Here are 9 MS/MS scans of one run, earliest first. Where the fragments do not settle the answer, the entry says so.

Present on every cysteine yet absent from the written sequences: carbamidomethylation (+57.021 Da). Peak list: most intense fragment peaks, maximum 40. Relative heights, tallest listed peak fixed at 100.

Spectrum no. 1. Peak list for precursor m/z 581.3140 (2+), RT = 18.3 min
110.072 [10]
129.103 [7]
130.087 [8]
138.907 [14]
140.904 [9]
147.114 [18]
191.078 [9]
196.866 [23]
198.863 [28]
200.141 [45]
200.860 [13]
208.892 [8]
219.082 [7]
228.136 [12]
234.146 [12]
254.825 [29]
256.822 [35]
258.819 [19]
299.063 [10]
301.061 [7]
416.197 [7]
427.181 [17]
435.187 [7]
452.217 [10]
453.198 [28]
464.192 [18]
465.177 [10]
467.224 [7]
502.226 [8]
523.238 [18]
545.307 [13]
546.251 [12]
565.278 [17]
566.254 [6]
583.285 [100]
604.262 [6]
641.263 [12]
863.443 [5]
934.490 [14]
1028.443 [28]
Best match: NIAGHNSHAIK - moderate, 80%
Neutral mass: 1160.613 Da
Identified fragments:
200.141  a2
147.114  y1
934.490  y9
228.136  b2
110.072  imm H
130.087  y1-NH3
129.103  y1-H2O
416.197  b8²⁺
863.443  y8

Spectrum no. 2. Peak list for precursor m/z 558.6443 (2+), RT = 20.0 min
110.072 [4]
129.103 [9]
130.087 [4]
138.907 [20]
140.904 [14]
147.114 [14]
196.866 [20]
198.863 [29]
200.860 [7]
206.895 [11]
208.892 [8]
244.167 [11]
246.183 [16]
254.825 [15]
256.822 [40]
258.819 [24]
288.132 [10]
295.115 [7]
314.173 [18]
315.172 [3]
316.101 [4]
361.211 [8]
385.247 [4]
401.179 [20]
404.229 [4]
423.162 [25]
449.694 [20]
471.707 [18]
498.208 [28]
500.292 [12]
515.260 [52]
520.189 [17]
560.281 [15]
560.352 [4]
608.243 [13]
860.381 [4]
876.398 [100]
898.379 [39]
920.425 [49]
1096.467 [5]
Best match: no peptide assigned
Neutral mass: 1115.274 Da

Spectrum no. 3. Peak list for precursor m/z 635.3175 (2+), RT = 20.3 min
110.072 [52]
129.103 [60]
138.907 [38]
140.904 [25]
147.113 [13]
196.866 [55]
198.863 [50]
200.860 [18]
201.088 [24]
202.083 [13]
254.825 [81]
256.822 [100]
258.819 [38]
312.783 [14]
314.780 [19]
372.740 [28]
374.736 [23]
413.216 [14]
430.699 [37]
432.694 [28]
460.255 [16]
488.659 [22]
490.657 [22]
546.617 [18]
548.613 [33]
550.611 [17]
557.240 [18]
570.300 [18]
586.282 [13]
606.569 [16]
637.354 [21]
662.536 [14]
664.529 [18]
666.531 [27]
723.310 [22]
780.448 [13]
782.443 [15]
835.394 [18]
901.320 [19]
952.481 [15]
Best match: unidentified
Neutral mass: 1268.620 Da

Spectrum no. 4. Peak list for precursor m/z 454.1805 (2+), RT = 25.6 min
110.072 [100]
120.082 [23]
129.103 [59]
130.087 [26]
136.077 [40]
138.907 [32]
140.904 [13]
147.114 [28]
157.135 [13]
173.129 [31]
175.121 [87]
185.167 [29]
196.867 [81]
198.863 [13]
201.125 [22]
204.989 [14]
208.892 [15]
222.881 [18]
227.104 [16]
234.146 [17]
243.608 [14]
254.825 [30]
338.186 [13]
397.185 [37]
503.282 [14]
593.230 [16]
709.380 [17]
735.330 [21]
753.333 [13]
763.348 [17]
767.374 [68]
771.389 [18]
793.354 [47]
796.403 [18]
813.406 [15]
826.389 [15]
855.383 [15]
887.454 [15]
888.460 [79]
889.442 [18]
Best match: not identified
Neutral mass: 906.346 Da

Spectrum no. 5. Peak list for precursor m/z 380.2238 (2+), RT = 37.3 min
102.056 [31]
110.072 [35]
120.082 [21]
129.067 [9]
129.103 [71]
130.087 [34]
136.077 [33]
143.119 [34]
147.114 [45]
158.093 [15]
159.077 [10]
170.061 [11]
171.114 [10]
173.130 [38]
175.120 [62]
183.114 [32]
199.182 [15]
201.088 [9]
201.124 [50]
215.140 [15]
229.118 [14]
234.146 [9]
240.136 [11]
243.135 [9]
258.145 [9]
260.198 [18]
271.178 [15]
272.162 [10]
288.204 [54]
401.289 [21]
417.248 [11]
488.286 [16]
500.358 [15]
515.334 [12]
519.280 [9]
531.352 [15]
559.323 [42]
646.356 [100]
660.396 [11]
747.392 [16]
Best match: ISAAELR - strong, 95%
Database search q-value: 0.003
Neutral mass: 758.433 Da
Identified fragments:
646.356  y6
175.120  y1
288.204  y2
201.124  b2
559.323  y5
173.130  a2
183.114  b2-H2O
102.056  imm E
488.286  y4
215.140  internal-EL-CO
271.178  y2-NH3
158.093  y1-NH3
417.248  y3
159.077  internal-SA
272.162  b3
243.135  internal-EL
201.088  internal-AE

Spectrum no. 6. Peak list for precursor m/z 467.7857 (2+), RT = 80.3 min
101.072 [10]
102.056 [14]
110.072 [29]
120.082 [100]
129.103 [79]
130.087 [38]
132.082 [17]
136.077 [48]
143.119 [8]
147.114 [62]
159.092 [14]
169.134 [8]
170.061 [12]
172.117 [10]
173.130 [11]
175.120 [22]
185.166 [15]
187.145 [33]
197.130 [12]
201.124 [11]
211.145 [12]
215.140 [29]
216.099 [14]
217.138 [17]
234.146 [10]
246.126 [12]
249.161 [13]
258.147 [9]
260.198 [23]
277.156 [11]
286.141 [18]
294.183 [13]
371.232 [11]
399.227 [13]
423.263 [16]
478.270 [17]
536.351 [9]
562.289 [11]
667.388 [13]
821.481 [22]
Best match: no peptide assigned
Neutral mass: 933.557 Da

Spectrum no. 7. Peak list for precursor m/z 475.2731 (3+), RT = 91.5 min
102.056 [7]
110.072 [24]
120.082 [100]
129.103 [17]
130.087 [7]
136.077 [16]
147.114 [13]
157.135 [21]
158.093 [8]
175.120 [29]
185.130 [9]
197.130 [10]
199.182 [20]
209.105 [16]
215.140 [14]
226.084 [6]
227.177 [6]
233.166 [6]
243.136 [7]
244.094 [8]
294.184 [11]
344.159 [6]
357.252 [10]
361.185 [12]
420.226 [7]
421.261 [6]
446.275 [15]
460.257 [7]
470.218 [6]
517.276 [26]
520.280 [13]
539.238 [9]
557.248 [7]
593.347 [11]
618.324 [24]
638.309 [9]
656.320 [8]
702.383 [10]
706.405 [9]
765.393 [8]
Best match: TNDYLLLPHPLK - very weak, 25% or TLPTTDPLVPELK - very weak, 15%
More than one sequence is compatible with the scan.
Neutral mass: 1422.797 Da
Identified fragments (best match):
110.072  imm H
129.103  y1-H2O
136.077  imm Y
147.114  y1
357.252  y3
130.087  y1-NH3

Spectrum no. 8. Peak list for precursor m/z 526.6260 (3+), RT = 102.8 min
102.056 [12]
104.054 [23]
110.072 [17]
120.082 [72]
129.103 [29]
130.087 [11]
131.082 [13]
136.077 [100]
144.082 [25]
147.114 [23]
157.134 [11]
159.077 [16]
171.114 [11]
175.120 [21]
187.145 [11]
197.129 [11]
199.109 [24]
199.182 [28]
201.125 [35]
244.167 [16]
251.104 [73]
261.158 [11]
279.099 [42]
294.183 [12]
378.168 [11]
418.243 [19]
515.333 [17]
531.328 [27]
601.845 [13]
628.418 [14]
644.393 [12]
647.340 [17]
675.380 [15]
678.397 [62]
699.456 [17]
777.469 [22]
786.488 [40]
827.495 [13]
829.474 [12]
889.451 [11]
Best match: no peptide assigned
Neutral mass: 1576.856 Da

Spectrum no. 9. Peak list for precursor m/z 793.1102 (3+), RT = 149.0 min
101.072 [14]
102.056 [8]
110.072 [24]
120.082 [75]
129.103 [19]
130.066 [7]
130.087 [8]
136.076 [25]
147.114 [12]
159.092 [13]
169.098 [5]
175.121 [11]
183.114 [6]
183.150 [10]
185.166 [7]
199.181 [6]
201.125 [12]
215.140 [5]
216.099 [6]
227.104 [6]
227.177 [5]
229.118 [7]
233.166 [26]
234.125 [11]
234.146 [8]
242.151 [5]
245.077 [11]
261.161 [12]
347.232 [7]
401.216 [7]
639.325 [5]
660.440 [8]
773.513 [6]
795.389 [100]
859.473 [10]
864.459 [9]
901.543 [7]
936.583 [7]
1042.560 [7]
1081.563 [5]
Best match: FLQLDKNPIDEQYLSLLISK - strong, 90%
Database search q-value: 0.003
Neutral mass: 2376.309 Da
Identified fragments:
120.082  imm F
233.166  a2
136.076  imm Y
129.103  y1-H2O
101.072  imm Q
261.161  b2
147.114  y1
859.473  b7
234.146  y2
130.087  y1-NH3
660.440  y6
102.056  imm E
347.232  y3
936.583  y8
773.513  y7

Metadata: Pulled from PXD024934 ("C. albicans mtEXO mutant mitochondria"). The sample was obtained from Candida albicans. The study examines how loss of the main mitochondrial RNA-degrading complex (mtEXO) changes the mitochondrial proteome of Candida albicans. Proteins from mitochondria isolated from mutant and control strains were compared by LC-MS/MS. Proteins were cut into peptides with trypsin. Acquisition: HCD on LTQ Orbitrap Elite.